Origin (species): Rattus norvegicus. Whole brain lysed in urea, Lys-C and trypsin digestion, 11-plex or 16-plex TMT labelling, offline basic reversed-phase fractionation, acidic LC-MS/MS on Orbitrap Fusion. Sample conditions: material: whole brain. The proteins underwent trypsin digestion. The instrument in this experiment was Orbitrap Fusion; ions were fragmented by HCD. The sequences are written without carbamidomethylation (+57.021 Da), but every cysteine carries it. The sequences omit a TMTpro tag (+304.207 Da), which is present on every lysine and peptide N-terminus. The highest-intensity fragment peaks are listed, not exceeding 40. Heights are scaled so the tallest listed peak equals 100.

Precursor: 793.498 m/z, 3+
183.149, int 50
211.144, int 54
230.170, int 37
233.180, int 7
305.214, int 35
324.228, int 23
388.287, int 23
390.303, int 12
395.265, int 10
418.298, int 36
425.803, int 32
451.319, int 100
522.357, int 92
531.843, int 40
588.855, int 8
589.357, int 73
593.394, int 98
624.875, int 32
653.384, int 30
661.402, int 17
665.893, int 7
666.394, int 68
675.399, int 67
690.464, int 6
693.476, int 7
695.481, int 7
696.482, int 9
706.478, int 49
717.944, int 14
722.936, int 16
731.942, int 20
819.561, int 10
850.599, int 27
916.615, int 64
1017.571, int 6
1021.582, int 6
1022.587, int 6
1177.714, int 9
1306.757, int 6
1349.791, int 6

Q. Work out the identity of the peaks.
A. y1 = 451.319, y2 = 522.357, y3 = 593.394, y4 = 706.478, y5 = 819.561, y6 = 916.615, b1 = 418.298, b2 = 850.599, b2++ = 425.803, b4++ = 531.843, b5 = 1177.714, b5++ = 589.357, b6++ = 624.875, b7 = 1349.791, b7++ = 675.399, b8++ = 731.942, b7-H2O++ = 666.394, b8-H2O++ = 722.936, a1 = 390.303, internal IP-CO = 183.149, internal IP = 211.144, internal IPL = 324.228, internal PLLA = 395.265, whole tag = 305.214

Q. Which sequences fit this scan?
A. LKPDDATIPLLAAK, 99%

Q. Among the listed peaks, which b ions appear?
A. b1, b2, b4, b5, b6, b7 and b8.

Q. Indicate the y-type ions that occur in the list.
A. y1, y2, y3, y4, y5 and y6.